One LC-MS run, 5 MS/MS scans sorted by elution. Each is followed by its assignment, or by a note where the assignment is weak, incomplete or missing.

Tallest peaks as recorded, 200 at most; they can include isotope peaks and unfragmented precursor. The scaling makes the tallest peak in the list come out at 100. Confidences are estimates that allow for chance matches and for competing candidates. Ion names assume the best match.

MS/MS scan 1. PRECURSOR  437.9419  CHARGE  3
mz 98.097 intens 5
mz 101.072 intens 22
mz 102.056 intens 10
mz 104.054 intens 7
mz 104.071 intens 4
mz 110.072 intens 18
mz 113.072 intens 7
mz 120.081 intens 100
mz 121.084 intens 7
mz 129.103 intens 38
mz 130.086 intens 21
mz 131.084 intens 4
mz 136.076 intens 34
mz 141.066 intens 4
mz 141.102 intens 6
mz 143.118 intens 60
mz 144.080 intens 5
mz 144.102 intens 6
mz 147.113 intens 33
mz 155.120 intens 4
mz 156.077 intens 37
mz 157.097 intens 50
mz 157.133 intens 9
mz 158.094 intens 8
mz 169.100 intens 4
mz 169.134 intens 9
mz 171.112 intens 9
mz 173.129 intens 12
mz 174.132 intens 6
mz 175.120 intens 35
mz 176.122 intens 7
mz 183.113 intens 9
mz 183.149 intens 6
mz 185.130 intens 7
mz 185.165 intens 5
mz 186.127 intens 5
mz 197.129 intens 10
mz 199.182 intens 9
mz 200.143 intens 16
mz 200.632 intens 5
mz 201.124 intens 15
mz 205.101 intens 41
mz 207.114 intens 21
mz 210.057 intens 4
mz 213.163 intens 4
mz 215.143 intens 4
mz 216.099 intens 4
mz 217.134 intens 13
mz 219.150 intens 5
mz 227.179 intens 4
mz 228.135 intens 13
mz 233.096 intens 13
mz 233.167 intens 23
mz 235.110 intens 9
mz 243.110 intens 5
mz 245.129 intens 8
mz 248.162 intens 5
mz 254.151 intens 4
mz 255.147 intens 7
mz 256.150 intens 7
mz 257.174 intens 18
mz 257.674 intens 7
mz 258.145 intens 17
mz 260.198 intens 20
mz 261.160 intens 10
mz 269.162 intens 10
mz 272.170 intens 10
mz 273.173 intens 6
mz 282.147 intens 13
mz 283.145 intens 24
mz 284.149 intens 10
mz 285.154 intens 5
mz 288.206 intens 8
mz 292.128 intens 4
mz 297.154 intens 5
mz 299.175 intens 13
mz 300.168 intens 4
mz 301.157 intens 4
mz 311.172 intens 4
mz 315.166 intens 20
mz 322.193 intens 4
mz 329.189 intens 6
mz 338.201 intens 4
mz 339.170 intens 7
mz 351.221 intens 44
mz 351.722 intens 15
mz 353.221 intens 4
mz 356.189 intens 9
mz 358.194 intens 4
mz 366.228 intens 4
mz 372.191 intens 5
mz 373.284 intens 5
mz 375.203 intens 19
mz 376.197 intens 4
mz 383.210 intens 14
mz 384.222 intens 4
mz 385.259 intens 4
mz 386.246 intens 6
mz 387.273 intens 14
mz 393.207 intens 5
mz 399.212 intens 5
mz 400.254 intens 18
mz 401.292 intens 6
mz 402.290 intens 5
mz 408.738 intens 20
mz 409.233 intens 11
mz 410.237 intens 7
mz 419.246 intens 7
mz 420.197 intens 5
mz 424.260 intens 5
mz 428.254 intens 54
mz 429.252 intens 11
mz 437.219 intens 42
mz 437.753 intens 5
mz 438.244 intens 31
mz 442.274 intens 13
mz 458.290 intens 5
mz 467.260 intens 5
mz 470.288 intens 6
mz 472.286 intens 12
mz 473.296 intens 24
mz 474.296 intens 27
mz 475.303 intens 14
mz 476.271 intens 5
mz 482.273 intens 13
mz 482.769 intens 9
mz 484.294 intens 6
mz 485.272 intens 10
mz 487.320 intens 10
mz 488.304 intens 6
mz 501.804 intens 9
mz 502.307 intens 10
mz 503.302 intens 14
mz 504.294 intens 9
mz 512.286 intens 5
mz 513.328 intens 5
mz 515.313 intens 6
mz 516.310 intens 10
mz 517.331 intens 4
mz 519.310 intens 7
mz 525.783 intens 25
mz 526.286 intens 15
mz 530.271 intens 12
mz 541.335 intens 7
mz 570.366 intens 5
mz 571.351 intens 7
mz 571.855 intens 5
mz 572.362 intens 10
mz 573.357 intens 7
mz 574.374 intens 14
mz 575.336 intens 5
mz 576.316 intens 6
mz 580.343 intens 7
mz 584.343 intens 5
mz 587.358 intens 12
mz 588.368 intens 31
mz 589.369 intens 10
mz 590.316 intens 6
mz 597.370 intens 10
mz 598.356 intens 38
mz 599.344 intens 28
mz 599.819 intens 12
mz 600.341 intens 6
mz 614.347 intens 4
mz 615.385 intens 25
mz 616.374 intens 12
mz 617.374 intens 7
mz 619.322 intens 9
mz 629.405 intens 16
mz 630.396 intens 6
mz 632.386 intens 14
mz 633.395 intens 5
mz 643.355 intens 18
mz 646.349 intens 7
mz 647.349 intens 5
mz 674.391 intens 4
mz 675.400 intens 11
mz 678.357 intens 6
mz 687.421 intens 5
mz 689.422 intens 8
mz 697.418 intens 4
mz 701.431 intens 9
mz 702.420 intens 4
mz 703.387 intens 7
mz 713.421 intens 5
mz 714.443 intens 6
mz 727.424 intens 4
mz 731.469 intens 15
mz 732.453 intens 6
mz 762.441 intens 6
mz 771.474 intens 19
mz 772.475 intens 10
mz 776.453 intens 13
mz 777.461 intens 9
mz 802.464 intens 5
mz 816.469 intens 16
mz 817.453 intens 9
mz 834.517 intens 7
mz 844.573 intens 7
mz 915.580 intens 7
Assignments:
147.113	y1
260.198	y2
373.284	y3
487.320	y4
615.385	y5
714.443	y6
771.474	y7
386.246	y7^2
200.143	b2
315.166	b3
428.254	b4
541.335	b5
598.356	b6
697.418	b7
129.103	y1-18
130.086	y1-17
183.113	b2-17
297.154	b3-18
580.343	b6-18
400.254	a4
570.366	a6
101.072	Q immonium
772.475	y7 M+1
Putative peptide: GK(me)DLIGVQNLLK (prob. 0.85)
Measured neutral mass: 1310.804 Da

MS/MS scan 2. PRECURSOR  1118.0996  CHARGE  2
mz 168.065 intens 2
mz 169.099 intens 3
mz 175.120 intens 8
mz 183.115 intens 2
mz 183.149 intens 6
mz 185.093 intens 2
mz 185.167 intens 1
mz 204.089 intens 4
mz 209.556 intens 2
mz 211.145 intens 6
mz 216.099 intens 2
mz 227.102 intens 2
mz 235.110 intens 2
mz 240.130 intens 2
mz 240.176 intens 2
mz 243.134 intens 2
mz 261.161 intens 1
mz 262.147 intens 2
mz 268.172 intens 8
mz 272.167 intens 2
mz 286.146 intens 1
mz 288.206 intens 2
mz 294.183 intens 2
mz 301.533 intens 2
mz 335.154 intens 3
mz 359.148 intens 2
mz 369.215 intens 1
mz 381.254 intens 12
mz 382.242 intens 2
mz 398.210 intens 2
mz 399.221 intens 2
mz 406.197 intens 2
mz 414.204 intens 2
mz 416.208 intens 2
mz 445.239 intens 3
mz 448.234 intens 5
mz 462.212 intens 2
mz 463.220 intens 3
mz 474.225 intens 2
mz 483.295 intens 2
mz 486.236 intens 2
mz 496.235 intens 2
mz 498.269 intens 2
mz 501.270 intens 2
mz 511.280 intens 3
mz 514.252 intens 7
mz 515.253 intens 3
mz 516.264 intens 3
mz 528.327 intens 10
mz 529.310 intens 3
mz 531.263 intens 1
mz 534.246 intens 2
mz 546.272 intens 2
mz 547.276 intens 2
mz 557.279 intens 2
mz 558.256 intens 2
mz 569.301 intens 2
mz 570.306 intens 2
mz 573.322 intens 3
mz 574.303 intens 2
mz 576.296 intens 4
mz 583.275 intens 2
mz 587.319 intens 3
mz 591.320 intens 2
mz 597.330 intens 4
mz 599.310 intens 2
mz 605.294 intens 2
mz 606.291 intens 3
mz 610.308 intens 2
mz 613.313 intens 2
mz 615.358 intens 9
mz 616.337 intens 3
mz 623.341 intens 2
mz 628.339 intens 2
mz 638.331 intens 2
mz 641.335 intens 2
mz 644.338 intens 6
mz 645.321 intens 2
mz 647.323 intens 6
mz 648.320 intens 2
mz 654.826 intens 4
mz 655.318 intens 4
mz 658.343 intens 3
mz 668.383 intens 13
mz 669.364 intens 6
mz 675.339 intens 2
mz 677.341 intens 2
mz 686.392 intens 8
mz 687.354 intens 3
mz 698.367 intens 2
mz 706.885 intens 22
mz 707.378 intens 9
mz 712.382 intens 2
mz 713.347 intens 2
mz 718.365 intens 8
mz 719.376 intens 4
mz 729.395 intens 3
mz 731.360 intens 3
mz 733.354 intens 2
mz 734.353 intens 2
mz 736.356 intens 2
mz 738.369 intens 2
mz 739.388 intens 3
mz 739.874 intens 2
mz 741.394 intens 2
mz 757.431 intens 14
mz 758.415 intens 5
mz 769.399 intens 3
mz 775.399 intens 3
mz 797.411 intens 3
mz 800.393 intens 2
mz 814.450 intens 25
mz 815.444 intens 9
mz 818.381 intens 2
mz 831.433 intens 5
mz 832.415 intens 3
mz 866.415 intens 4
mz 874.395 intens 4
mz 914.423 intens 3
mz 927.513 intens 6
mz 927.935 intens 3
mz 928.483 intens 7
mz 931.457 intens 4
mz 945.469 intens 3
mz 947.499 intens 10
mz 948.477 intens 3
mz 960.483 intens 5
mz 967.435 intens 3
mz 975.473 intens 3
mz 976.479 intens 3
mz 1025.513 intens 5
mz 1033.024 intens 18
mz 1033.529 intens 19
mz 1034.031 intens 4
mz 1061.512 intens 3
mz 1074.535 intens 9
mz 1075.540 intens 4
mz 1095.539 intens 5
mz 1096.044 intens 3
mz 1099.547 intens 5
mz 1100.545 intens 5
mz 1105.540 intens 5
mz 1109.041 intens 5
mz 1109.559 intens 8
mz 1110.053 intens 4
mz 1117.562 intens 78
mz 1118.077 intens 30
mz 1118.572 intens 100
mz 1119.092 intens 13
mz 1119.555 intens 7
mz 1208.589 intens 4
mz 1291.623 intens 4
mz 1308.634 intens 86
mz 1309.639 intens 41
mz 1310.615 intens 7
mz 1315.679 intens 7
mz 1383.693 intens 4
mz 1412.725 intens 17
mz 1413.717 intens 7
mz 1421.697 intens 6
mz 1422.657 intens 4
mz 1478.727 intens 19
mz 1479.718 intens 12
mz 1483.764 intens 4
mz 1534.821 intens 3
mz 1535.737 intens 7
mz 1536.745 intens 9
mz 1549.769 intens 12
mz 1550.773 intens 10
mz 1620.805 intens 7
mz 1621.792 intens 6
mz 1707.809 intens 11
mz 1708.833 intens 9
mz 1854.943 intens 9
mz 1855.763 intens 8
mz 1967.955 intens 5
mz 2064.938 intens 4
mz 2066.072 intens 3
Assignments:
175.120	y1
335.154	y2
448.234	y3
576.296	y4
647.323	y5
718.365	y6
960.483	y8
1074.535	y9
606.291	y10^2
1308.634	y11
654.826	y11^2
1478.727	y13
739.874	y13^2
1549.769	y14
775.399	y14^2
1620.805	y15
1854.943	y17
1033.024	y19^2
381.254	b3
528.327	b4
615.358	b5
686.392	b6
757.431	b7
814.450	b8
927.513	b9
1291.623	y11-17
731.360	y13-17^2
597.330	b5-18
668.383	b6-18
1109.559	prec-17^2
183.149	internal PI-28
211.145	internal PI
243.134	internal EI
261.161	internal IF
587.319	internal PIFSAA
1033.529	y19^2 M+1
1034.031	y19^2 M+2
1075.540	y9 M+1
1110.053	prec-17^2 M+1
1309.639	y11 M+1
1479.718	y13 M+1
1550.773	y14 M+1
Putative peptide: (cam)-IPIFSAAGLPHNEIAAQIC(cam)R (prob. 0.75)
Measured neutral mass: 2234.185 Da

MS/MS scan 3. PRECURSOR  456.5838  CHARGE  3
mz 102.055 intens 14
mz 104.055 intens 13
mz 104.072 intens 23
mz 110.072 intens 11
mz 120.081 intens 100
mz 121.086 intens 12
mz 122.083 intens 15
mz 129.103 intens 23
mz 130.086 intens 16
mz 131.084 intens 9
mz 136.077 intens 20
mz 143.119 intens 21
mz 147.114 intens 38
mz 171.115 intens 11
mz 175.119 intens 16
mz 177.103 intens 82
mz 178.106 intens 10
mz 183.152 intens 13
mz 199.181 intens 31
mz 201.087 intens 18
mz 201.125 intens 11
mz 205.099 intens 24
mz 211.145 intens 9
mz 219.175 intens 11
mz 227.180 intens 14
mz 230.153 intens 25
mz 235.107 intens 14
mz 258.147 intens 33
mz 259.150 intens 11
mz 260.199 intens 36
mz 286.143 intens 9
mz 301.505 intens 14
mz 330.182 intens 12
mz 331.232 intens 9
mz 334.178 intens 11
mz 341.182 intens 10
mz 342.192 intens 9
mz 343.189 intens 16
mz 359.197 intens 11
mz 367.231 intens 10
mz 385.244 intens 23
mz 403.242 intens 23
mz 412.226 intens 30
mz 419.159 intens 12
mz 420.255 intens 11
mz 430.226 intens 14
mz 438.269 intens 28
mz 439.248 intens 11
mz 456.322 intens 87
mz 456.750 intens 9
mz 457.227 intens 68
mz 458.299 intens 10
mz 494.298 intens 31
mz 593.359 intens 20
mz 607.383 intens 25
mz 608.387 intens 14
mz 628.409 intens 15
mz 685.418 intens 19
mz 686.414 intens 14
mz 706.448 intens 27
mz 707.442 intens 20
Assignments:
147.114	y1
260.199	y2
331.232	y3
494.298	y4
593.359	y5
258.147	b2
359.197	b3
430.226	b4
129.103	y1-18
130.086	y1-17
341.182	b3-18
412.226	b4-18
131.084	a1
230.153	a2
334.178	internal VYA
419.159	internal TAMD
104.055	M immonium
136.077	Y immonium
259.150	b2 M+1
Putative peptide: (cam)-TVTAMDVVYALK (prob. 0.70)
Measured neutral mass: 1366.730 Da

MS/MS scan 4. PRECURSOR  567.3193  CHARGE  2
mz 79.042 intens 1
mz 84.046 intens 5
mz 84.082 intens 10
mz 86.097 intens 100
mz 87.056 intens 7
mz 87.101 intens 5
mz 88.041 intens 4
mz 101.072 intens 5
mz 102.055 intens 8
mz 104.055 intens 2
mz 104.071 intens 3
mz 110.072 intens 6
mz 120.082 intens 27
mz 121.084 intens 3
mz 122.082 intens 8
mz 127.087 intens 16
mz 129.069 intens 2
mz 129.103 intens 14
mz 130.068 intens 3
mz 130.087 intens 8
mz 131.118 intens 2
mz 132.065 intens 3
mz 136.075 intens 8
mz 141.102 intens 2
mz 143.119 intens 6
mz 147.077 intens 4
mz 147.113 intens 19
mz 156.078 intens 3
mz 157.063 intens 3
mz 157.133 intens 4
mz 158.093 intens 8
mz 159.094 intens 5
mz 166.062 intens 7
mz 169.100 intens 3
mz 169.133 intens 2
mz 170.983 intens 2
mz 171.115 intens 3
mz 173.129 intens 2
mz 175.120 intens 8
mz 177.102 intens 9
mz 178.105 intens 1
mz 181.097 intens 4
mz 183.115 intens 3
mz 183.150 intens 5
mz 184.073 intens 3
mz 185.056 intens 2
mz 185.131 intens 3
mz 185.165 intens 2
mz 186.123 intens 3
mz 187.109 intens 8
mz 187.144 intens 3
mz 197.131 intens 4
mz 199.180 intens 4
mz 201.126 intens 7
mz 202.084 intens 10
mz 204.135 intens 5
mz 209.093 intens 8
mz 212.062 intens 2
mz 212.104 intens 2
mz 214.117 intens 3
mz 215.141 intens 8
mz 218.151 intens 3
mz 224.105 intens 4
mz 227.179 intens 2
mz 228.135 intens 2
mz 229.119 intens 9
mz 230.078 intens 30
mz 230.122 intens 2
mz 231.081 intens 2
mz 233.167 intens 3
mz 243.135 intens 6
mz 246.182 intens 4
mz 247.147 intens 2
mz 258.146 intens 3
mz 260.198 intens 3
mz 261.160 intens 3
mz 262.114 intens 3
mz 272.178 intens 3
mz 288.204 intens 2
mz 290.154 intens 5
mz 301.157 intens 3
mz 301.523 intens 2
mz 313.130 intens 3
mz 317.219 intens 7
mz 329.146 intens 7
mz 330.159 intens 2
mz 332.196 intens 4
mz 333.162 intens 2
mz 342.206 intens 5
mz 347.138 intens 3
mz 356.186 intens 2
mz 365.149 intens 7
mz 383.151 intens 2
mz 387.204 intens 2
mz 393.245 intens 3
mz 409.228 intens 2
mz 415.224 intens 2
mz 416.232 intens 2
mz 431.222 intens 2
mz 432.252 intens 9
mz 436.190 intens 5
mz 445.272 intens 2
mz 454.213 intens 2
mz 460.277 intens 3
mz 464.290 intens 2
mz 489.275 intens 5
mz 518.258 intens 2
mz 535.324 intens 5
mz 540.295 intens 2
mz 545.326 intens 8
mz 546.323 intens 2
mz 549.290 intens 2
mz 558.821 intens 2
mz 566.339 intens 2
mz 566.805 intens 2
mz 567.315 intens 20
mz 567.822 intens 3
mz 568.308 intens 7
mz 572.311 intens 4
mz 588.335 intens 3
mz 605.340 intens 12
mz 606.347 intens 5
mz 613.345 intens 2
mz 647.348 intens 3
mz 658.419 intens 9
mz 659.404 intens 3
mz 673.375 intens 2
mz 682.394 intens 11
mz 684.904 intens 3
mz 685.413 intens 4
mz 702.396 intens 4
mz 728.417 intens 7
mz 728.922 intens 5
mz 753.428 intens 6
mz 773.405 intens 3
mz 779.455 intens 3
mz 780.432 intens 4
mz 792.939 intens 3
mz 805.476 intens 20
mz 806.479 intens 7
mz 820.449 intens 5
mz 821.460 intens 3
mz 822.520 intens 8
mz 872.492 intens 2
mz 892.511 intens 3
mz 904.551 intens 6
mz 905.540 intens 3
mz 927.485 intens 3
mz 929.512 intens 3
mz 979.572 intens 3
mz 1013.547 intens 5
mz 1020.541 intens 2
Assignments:
147.113	y1
204.135	y2
317.219	y3
432.252	y4
545.326	y5
658.419	y6
805.476	y7
904.551	y8
230.078	b2
329.146	b3
702.396	b6
129.103	y1-18
130.087	y1-17
186.123	y2-18
187.109	y2-17
415.224	y4-17
87.056	a1
202.084	a2
301.157	a3
567.315	prec^2
201.126	internal LD-28
229.119	internal LD
233.167	internal FL-28
261.160	internal FL
342.206	internal LLD
489.275	internal FLLD
84.082	K-17 immonium
86.097	L/I immonium
88.041	D immonium
120.082	F immonium
87.101	L/I immonium M+1
121.084	F immonium M+1
230.122	internal LD M+1
231.081	b2 M+1
567.822	prec^2 M+1
806.479	y7 M+1
Putative peptide: (cam)-GDVFLLDLGK (prob. 0.70)
Measured neutral mass: 1132.624 Da

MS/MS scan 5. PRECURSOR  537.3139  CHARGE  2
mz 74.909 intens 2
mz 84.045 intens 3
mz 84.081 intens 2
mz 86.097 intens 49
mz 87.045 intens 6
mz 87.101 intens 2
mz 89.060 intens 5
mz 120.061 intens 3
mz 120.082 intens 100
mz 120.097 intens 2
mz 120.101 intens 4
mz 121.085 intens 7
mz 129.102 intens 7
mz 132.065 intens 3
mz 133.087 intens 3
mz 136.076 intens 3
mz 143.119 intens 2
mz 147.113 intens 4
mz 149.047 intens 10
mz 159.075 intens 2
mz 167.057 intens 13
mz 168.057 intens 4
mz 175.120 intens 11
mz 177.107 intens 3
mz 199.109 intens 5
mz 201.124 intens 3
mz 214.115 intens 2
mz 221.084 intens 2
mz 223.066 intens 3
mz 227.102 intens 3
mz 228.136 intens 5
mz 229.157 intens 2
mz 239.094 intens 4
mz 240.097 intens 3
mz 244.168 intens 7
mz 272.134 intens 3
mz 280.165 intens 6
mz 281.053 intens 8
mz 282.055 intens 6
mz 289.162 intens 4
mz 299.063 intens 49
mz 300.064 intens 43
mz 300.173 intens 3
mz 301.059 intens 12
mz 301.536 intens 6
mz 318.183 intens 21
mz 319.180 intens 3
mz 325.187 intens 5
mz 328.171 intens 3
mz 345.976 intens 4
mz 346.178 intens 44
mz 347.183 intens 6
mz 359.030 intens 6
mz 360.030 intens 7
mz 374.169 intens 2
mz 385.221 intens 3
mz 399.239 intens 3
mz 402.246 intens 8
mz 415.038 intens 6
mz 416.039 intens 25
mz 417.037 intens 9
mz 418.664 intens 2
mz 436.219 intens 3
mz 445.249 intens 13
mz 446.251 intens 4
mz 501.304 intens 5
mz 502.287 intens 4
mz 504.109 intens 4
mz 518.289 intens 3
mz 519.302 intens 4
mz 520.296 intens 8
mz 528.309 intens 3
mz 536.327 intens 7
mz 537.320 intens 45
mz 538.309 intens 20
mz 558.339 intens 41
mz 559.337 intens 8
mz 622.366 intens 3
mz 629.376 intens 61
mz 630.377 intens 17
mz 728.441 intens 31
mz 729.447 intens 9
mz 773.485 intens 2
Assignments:
175.120	y1
289.162	y2
402.246	y3
558.339	y5
629.376	y6
728.441	y7
199.109	b2
346.178	b3
445.249	b4
272.134	y2-17
385.221	y3-17
328.171	b3-18
318.183	a3
528.309	prec-18^2
228.136	internal IN
86.097	L/I immonium
120.082	F immonium
87.101	L/I immonium M+1
121.085	F immonium M+1
347.183	b3 M+1
446.251	b4 M+1
559.337	y5 M+1
630.377	y6 M+1
729.447	y7 M+1
Putative peptide: (fo)-LGFVAGVINR (prob. 0.90)
Measured neutral mass: 1072.613 Da

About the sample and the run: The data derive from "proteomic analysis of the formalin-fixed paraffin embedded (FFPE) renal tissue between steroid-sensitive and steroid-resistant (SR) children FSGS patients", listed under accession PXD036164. Derived from Homo sapiens. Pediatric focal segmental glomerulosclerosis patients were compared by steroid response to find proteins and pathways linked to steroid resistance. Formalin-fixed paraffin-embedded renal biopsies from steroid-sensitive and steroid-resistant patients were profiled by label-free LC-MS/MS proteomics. Conditions of this sample: material: kidney biopsy, formalin-fixed paraffin-embedded; clinical group: focal segmental glomerulosclerosis (children). The digest was prepared with trypsin. Run on Q Exactive HF, fragmented with HCD.